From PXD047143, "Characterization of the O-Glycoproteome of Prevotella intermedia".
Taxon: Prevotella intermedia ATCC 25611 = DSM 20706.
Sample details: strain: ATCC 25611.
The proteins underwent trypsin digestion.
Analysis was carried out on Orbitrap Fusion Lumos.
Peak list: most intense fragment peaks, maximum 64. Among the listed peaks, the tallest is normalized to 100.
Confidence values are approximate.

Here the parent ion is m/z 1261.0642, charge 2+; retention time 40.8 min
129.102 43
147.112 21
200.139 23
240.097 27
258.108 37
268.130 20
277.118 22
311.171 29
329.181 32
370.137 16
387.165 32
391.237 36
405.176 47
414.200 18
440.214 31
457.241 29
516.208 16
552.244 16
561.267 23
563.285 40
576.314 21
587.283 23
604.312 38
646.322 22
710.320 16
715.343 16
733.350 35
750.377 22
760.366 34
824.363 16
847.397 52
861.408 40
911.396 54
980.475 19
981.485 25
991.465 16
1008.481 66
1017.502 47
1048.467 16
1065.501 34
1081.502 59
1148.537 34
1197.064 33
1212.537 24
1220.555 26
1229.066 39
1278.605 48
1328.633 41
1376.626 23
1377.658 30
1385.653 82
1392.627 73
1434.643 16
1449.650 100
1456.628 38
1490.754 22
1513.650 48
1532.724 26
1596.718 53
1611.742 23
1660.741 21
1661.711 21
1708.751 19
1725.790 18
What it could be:
1) AKEQFEQFGPM[Oxidation]MGLSNM[Oxidation]GDMIK (very likely)
2) AKEQFEQFGPMM[Oxidation]GLSNM[Oxidation]GDMIK (long shot)
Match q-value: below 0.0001; Observed mass: 2520.114 Da
Explained peaks (best match): 147.112 y1, 391.237 y3, 563.285 y5, 710.320 y6, 824.363 y7, 911.396 y8, 1081.502 y10, 1212.537 y11, 1456.628 y13, 1513.650 y14, 200.139 b2, 329.181 b3, 457.241 b4, 604.312 b5, 733.350 b6, 861.408 b7, 1008.481 b8, 1065.501 b9, 129.102 y1-H2O, 646.322 y6-CH4SO, 760.366 y7-CH4SO, 847.397 y8-CH4SO, 1017.502 y10-CH4SO, 1148.537 y11-CH4SO, 1392.627 y13-CH4SO, 1449.650 y14-CH4SO, 1596.718 y15-CH4SO, 311.171 b3-H2O, 440.214 b4-NH3, 587.283 b5-NH3, 715.343 b6-H2O, 1048.467 b9-NH3, 1376.626 b12-CH4SO, 576.314 a5, 1229.066 parent-CH4SO++, 387.165 internal EQF-H2O, 405.176 internal EQF, 552.244 internal FEQF